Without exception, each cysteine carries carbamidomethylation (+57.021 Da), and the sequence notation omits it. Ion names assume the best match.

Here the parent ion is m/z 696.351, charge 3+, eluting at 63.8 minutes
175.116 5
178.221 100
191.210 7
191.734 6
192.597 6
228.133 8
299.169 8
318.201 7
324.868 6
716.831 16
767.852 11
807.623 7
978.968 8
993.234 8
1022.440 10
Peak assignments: 175.116 (y1+), 228.133 (b2+), 299.169 (b3+), 716.831 (y12++), 978.968 (y18-NH3++), 1022.440 (y9+)
Match: LNAALATPAK(+114.04)EMGMGNVER (90%)
Calculated mass: 2086.0299 Da; Explained intensity: 26%; Bond coverage: 5 of 18; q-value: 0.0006; Protein: Midasin (MDN1, Q9NU22); Protein positions: 4206-4224; Species: Homo sapiens

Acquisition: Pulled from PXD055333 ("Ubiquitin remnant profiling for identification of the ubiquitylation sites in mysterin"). In terms of species, the sample is from Homo sapiens. The digest was prepared with trypsin. Instrument: Orbitrap Fusion Lumos; fragmentation: HCD.